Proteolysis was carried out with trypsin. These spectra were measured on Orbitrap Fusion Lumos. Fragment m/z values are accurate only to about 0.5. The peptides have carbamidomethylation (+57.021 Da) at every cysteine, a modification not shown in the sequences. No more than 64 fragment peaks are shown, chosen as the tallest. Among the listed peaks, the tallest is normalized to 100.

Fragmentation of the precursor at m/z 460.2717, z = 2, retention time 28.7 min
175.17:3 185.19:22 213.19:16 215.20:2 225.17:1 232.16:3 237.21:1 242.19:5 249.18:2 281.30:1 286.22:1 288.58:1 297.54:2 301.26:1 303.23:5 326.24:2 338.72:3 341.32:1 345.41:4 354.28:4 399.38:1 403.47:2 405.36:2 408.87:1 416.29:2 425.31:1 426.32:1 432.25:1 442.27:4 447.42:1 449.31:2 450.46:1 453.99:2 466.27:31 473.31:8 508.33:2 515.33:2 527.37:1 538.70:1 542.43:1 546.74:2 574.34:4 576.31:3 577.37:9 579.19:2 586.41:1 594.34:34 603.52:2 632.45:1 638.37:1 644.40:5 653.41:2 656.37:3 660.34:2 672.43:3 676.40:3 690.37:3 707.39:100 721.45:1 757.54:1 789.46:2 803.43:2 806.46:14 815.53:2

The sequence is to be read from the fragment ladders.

The 2+ precursor ion, m/z 460.2717, has neutral mass 918.529 Da.

For the y series, read from the C-terminus and start from water plus a proton (19.018):
y1 175.17: +156.15 = R
y2 232.16: +56.99 = G
y3 303.23: +71.07 = A
y4 466.27: +163.04 = Y
y5 594.34: +128.07 = K/Q
y6 707.39: +113.05 = L/I
y7 806.46: +99.07 = V
Subtracting the last y ion from MH+: 113.08 = L/I

b ions read from the N-terminal end; the starting point is a proton (1.007):
b2 213.19: +212.18 = a gap that could be D + P, or L/I + V
b3 326.24: +113.05 = L/I

For the matched peptide, LVLQYAGR, the calculated mass is 918.529 Da. These steps cannot tell L from I or K from Q.

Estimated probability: 0.99
Annotation: 175.17 y1, 185.19 a2, 213.19 b2, 232.16 y2, 303.23 y3, 326.24 b3, 354.28 y6^2, 449.31 y4-17, 466.27 y4, 576.31 y5-18, 577.37 y5-17, 594.34 y5, 660.34 a6, 690.37 y6-17, 707.39 y6, 806.46 y7